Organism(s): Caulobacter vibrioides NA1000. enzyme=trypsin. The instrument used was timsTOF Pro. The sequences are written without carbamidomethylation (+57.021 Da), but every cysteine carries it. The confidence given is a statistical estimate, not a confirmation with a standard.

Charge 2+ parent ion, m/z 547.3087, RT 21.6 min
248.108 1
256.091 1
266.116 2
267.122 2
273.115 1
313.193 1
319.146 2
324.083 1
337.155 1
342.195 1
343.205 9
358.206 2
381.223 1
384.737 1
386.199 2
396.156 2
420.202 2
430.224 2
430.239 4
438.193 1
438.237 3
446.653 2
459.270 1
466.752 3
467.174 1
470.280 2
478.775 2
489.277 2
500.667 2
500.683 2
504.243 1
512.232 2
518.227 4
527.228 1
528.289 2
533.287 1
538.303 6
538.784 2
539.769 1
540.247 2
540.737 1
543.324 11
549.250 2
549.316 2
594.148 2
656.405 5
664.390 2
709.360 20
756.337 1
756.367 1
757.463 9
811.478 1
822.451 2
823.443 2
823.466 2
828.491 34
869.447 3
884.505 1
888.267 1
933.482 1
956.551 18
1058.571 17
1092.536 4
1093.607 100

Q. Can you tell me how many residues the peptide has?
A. It contains 10 residues.

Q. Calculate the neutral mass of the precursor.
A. It is 1092.603 Da, since (m/z − 1.00728) × 2 gives that value.

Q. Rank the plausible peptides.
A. HQATILSAPR
Confidence: secure

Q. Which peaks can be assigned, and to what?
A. 343.21 = y3+ | 430.24 = y4+ | 543.32 = y5+ | 656.41 = y6+ | 757.46 = y7+ | 828.49 = y8+ | 956.55 = y9+ | 478.78 = y9++ | 664.39 = b6+ | 822.45 = b8+ | 811.48 = y8-NH3+ | 319.15 = b3-H2O+ | 420.20 = b4-H2O+ | 533.29 = b5-H2O+ | 538.30 = parent-H2O++ | 1093.61 = parent+